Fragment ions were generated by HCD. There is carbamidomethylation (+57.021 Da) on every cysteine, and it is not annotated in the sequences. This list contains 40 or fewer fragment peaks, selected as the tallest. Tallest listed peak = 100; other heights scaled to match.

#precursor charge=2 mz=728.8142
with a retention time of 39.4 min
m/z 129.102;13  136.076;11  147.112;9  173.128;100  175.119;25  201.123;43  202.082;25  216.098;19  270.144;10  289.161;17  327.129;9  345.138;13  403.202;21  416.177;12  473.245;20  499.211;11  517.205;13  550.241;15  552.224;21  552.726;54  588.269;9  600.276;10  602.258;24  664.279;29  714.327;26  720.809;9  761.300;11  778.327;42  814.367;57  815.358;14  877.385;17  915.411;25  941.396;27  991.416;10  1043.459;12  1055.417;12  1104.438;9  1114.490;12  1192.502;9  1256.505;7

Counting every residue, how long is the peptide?
The peptide has 12 residues.

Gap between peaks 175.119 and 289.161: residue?
Gap 114.042: asparagine (N), residue mass 114.043.

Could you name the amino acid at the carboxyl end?
Arginine, symbol R.

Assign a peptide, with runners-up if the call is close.
SLSNNYNNM[Oxidation]NNR, firm

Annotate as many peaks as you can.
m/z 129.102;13 [none]  136.076;11 [Y immonium]  147.112;9 [none]  173.128;100 [a2]  175.119;25 [y1]  201.123;43 [b2]  202.082;25 [int(SN)]  216.098;19 [none]  270.144;10 [b3-H2O]  289.161;17 [y2]  327.129;9 [none]  345.138;13 [none]  403.202;21 [y3]  416.177;12 [none]  473.245;20 [none]  499.211;11 [b5-NH3]  517.205;13 [none]  550.241;15 [y4]  552.224;21 [none]  552.726;54 [none]  588.269;9 [none]  600.276;10 [none]  602.258;24 [none]  664.279;29 [y5]  714.327;26 [y6-CH4SO]  720.809;9 [none]  761.300;11 [y6-NH3]  778.327;42 [y6]  814.367;57 [none]  815.358;14 [none]  877.385;17 [y7-CH4SO]  915.411;25 [none]  941.396;27 [y7]  991.416;10 [none]  1043.459;12 [none]  1055.417;12 [y8]  1104.438;9 [none]  1114.490;12 [none]  1192.502;9 [y10-CH4SO]  1256.505;7 [y10]

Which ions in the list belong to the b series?
b2.

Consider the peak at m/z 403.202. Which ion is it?
The peak at m/z 403.202 is assigned to y3, which represents the last 3 residues (NNR), charge 1+.

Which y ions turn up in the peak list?
y1, y2, y3, y4, y5, y6, y7, y8 and y10.

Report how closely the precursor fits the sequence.
Using the theoretical m/z of 728.8153, one obtains an error of -1.5 ppm.